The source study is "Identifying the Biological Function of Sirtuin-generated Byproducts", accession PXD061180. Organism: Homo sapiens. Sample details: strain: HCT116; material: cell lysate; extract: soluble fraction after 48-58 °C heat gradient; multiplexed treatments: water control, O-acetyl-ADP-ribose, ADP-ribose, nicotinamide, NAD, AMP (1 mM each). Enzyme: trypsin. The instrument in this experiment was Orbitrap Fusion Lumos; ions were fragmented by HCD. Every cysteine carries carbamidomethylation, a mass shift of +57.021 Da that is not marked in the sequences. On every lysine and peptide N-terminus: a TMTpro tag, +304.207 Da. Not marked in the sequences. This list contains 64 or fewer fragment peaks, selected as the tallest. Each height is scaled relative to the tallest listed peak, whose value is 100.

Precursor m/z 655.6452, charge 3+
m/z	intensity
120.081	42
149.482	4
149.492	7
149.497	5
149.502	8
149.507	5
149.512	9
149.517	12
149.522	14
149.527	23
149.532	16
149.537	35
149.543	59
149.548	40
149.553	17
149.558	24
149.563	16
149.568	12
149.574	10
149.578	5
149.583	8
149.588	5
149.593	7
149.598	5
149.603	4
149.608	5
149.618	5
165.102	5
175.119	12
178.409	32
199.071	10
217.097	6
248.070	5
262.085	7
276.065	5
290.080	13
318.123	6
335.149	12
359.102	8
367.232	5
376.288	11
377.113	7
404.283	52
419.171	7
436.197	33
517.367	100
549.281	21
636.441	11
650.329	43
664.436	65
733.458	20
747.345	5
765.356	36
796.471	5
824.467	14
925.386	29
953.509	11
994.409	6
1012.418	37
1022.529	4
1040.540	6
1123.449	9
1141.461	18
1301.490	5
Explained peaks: 120.081: imm. F | 175.119: y1 | 248.070: internal SC | 262.085: internal TC | 276.065: internal CD | 290.080: internal CE | 318.123: y2-NH3 | 335.149: y2 | 359.102: internal CES-H2O | 376.288: a1 | 377.113: internal CES | 404.283: b1 | 419.171: y3-NH3 | 436.197: y3 | 517.367: b2 | 549.281: y4 | 636.441: a3 | 650.329: y5 | 664.436: b3 | 747.345: y6-H2O | 765.356: y6 | 796.471: a4 | 824.467: b4 | 925.386: y7 | 953.509: b5 | 994.409: y8-H2O | 1012.418: y8 | 1022.529: b6-H2O | 1040.540: b6 | 1123.449: y9-H2O | 1141.461: y9 | 1301.490: y10
Putative peptide: VLFCESCDTLTCR, confident, 99%
Modified residues: only the fixed ones
Calculated mass: 1963.9126 Da
Precursor error: +0.6 ppm
Intensity explained: 60%
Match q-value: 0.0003